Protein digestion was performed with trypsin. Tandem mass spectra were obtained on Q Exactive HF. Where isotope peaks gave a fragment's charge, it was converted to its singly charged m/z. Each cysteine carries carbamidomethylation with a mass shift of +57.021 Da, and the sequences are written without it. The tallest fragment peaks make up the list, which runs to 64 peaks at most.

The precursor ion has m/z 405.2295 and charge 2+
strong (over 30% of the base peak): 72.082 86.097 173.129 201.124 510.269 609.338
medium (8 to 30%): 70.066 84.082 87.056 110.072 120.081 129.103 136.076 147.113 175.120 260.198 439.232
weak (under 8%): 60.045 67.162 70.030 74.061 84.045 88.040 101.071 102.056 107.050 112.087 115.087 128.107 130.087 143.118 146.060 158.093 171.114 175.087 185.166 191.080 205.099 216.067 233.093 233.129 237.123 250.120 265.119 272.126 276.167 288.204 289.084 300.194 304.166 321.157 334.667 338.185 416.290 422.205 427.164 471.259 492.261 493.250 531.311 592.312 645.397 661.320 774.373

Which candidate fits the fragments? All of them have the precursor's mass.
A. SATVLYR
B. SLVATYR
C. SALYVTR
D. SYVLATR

(B)
Matching b and y ions: 2 for A, 7 for B, 2 for C and 2 for D.

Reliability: 99%
Fragment ions: 175.120 y1, 338.185 y2, 439.232 y3, 510.269 y4, 609.338 y5, 201.124 b2, 300.194 b3, 158.093 y1-17, 321.157 y2-17, 422.205 y3-17, 492.261 y4-18, 592.312 y5-17, 60.045 a1, 173.129 a2, 143.118 VA-28 internal, 171.114 VA internal, 237.123 TY-28 internal, 265.119 TY internal, 72.082 imm V, 74.061 imm T, 86.097 imm L/I, 112.087 imm R-17, 136.076 imm Y